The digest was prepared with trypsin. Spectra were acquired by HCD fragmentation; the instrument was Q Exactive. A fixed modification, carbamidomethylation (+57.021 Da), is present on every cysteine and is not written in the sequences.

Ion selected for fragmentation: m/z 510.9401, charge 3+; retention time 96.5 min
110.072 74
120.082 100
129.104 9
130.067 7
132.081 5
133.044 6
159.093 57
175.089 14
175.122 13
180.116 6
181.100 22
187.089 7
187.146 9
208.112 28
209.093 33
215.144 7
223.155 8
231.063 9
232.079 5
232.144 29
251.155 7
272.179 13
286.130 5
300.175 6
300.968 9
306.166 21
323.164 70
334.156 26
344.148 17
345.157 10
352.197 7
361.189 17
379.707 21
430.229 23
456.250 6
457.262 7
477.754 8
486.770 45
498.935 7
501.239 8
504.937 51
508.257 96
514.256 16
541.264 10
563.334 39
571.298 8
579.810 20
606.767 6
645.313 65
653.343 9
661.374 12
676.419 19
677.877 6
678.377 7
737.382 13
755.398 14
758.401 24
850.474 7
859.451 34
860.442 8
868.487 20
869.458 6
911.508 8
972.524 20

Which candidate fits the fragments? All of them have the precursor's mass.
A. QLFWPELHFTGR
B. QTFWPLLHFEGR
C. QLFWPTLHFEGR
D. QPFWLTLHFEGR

D.

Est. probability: 99%
What each peak is: 120.082 (Imm-F) | 508.257 (y4) | 110.072 (Imm-H) | 323.164 (y5 2+) | 645.313 (y5) | 159.093 (Imm-W) | 504.937 (precursor-H2O 3+) | 486.770 (y8 2+) | 859.451 (y7) | 209.093 (b2-NH3) | 232.144 (y2) | 208.112 (b2-H2O) | 334.156 (internal-FW) | 758.401 (y6) | 430.229 (y7 2+) | 181.100 (y3 2+) | 306.166 (internal-FW-CO) | 379.707 (y6 2+) | 579.810 (y9 2+) | 868.487 (b7-H2O) | 972.524 (y8) | 361.189 (y3) | 755.398 (b6-H2O) | 175.122 (y1) | 272.179 (internal-WL-CO) | 541.264 (b4-H2O) | 653.343 (y10 2+) | 571.298 (y9-NH3 2+) | 477.754 (y8-H2O 2+) | 251.155 (internal-LH) | 869.458 (b7-NH3) | 300.175 (internal-WL)